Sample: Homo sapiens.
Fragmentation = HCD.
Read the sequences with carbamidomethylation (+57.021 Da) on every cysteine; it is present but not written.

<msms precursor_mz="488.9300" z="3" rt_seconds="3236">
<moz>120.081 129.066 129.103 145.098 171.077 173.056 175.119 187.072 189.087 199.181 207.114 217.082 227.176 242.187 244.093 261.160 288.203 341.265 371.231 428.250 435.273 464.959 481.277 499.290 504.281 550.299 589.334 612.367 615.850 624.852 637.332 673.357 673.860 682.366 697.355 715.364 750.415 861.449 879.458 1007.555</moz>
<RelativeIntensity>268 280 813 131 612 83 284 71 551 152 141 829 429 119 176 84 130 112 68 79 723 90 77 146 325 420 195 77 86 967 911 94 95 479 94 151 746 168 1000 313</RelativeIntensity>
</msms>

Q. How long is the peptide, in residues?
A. 13 residues long.

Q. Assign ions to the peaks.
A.
| m/z | ion |
|---|---|
| 175.119 | y1 |
| 288.203 | y2 |
| 435.273 | y3 |
| 550.299 | y4 |
| 637.332 | y5 |
| 750.415 | y6 |
| 879.458 | y7 |
| 1007.555 | y8 |
| 504.281 | y8++ |
| 589.334 | y10++ |
| 624.852 | y11++ |
| 682.366 | y12++ |
| 217.082 | b2 |
| 715.364 | b7 |
| 861.449 | y7-H2O |
| 615.850 | y11-H2O++ |
| 673.357 | y12-H2O++ |
| 697.355 | b7-H2O |
| 189.087 | a2 |
| 129.066 | AG internal |
| 187.072 | DA internal |
| 242.187 | LK internal |
| 244.093 | DAG internal |
| 261.160 | FL internal |
| 371.231 | LKE internal |
| 428.250 | GLKE internal |
| 120.081 | imm F |
| 673.860 | y12-H2O++ M+1 |

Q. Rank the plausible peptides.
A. TDAGLKELSDFLR 99%

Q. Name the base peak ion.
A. That peak, m/z 879.458, is y7: the last 7 residues (ELSDFLR), charge 1+.

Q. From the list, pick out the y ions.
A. y1, y2, y3, y4, y5, y6, y7, y8, y10, y11 and y12.

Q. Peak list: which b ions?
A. b2 and b7.